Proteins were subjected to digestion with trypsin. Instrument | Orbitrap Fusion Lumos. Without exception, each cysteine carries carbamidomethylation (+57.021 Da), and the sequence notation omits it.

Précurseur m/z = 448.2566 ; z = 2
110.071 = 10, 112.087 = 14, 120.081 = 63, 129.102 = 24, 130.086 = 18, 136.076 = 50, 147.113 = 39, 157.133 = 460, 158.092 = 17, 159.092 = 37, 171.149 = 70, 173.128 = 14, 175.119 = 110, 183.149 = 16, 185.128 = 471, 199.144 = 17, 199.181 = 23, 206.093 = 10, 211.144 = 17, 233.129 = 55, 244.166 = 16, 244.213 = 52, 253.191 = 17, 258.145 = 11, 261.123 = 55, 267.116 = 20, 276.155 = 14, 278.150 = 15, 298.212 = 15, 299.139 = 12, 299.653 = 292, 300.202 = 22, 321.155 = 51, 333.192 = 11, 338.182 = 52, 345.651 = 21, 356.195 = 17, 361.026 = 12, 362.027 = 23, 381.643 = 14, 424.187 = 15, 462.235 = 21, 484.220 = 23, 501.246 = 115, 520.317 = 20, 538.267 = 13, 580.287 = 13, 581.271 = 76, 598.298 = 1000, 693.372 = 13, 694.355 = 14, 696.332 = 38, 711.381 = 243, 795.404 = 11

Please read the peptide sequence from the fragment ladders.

Precursor m/z = 448.2566, charge = 2+, neutral mass = 894.499 Da.

For the y series, read from the C-terminus and start from water plus a proton (19.018):
y1 175.119: +156.101 = R
y2 338.182: +163.063 = Y
y3 501.246: +163.064 = Y
y4 598.298: +97.052 = P
y5 711.381: +113.083 = L/I
Last y -> MH+ (whole peptide): 184.12 = possibly A + L/I

The b ions, taken from the N-terminus, build up from a proton (1.007):
b2 185.128: +184.121 = possibly A + L/I
b3 298.212: +113.084 = L/I

Combined: [184.121]LPYYR. These steps give only the mass of each gap. Leu and Ile weigh the same, so both are written L.

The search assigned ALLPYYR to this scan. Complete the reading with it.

- AL: calculated 184.121, observed 184.121
Calculated mass 894.496 Da; observed 894.499 Da.

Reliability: firm, 99%
Marked peaks:
m/z 175.119: y1
m/z 338.182: y2
m/z 501.246: y3
m/z 598.298: y4
m/z 299.653: y4²⁺
m/z 711.381: y5
m/z 356.195: y5²⁺
m/z 185.128: b2
m/z 298.212: b3
m/z 158.092: y1-NH3
m/z 321.155: y2-NH3
m/z 484.220: y3-NH3
m/z 580.287: y4-H2O
m/z 581.271: y4-NH3
m/z 694.355: y5-NH3
m/z 157.133: a2
m/z 183.149: int(LP-CO)
m/z 211.144: int(LP)
m/z 233.129: int(PY-CO)
m/z 261.123: int(PY)
m/z 424.187: int(PYY)
m/z 112.087: R-NH3 immonium
m/z 136.076: Y immonium